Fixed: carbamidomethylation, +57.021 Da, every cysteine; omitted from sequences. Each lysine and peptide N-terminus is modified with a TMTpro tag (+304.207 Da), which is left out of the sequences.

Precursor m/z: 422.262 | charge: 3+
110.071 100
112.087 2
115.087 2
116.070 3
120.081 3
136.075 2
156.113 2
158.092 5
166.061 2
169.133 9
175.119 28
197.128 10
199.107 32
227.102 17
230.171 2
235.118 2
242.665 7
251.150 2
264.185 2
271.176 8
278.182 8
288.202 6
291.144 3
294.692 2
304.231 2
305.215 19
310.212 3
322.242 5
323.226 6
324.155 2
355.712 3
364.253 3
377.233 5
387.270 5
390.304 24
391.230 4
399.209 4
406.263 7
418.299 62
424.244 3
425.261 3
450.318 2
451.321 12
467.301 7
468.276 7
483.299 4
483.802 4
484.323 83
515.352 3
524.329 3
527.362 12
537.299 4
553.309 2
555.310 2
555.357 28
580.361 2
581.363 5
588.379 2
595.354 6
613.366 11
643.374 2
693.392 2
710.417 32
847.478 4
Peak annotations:
| m/z | ion |
|---|---|
| 175.119 | y1 +R |
| 288.202 | y2 +I |
| 387.270 | y3 +V |
| 484.323 | y4 +P |
| 242.665 | y4++ |
| 613.366 | y5 +E |
| 710.417 | y6 +P |
| 355.712 | y6++ |
| 847.478 | y7 +H |
| 424.244 | y7++ |
| 418.299 | b1 +I |
| 555.357 | b2 +H |
| 278.182 | b2++ |
| 391.230 | b4++ +PE |
| 158.092 | y1-NH3 |
| 271.176 | y2-NH3 |
| 467.301 | y4-NH3 |
| 595.354 | y5-H2O |
| 693.392 | y6-NH3 |
| 390.304 | a1 |
| 527.362 | a2 |
| 169.133 | int. PV-CO |
| 197.128 | int. PV |
| 199.107 | int. PE-CO |
| 227.102 | int. PE |
| 235.118 | int. HP |
| 310.212 | int. PVI |
| 324.155 | int. PEP |
| 110.071 | imm H |
| 112.087 | imm R-NH3 |
| 305.215 | intact tag |
Leading candidate: IHPEPVIR
Chance of being right: 0.99
Alternatives: nothing close
PTMs: only the fixed ones; Molecular formula: C52[13C]7H98N14[15N]2O14; Calculated mass: 1263.7624 Da; Matched intensity: 82%; Backbone bonds with an ion: 7 of 7

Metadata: Origin (species): Homo sapiens. Peptides were generated by digestion with trypsin. Fragment ions were generated by HCD.